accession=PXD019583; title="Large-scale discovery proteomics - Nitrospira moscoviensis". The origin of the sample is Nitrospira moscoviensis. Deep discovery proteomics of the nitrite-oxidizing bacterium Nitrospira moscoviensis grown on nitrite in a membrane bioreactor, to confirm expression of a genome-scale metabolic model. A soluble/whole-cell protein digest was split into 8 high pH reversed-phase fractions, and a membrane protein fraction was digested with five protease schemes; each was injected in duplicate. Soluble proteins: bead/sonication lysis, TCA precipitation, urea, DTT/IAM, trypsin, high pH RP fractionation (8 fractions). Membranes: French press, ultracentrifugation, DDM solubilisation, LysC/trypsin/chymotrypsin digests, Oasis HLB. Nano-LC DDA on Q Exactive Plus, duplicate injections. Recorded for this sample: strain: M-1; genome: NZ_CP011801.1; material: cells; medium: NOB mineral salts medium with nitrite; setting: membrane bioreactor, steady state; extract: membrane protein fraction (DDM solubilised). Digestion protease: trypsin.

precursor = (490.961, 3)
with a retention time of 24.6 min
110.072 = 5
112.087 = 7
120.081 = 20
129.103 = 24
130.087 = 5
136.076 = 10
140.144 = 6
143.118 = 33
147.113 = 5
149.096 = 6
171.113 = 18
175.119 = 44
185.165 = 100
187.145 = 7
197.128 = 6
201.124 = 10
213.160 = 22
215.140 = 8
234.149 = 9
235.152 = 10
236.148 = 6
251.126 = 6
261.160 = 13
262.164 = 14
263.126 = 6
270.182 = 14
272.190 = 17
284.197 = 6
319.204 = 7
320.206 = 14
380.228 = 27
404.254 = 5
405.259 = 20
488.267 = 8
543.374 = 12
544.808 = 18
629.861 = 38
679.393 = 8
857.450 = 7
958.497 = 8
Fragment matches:
112.087	Imm-R-NH3
143.118	int(GI-CO)
171.113	int(GI)
175.119	y1
185.165	a2
187.145	int(LT-CO)
197.128	int(LT-H2O)
213.160	b2
215.140	int(LT)
270.182	b3
272.190	y4 2+
284.197	int(GIL)
380.228	y6 2+
488.267	y8 2+
543.374	y4
544.808	y9 2+
629.861	y11 2+
679.393	y12 2+
857.450	y7-NH3
958.497	y8-NH3
Potential peptides:
  LVGILTDTDIVRR - 99%
PTMs: none
Share of listed intensity explained: 67%
Bonds covered: 8 of 12
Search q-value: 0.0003
Organism: Nitrospira moscoviensis
Order not shown by the fragments: T6-D7, T8-D9, I10-R12